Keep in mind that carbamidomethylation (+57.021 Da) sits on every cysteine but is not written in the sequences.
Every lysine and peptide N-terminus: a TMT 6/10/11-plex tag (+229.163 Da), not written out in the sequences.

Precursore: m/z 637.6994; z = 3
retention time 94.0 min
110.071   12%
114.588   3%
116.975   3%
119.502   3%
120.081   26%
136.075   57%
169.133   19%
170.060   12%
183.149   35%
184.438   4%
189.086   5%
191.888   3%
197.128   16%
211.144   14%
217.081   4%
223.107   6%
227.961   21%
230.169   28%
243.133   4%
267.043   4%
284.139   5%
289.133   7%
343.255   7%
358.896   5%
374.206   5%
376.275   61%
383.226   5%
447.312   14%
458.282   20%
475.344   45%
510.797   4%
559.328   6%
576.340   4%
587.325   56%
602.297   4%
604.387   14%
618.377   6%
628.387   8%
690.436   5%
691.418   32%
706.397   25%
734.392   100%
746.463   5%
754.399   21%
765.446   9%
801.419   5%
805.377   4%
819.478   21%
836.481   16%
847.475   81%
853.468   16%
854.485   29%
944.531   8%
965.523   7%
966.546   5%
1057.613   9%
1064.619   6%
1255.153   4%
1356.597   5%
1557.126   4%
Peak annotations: y1 +K at 376.275; y2 +V at 475.344; y3 +Q(+0.98) at 604.387; y4 +S at 691.418; y5 +Y at 854.485; y7 +PI at 1064.619; b1 +L at 343.255; b2 +D at 458.282; b3 +E at 587.325; b4 +F at 734.392; b5 +L at 847.475; b6 +P at 944.531; b7 +I at 1057.613; a3 at 559.328; a4 at 706.397; a5 at 819.478; LP-CO internal at 183.149; SQ(+0.98)-CO internal at 189.086; LP internal at 211.144; SQ(+0.98) internal at 217.081; PIY internal at 374.206; immonium F at 120.081; immonium Y at 136.075; cleaved tag at 230.169
Top candidate: LDEFLPIYSQ(+0.98)VK - almost certain
Modifications: deamidation on Q10; Chemical formula: C85[13C]8H145N15[15N]2O25; Precursor error: -2.2 ppm; Backbone bonds with an ion: 11 of 11; Precursor neutral mass: 1910.076 Da

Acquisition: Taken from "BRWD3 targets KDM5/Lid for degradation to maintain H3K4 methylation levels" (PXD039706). The sample was sourced from Drosophila melanogaster. Protease: trypsin. Acquired on Orbitrap Fusion with HCD.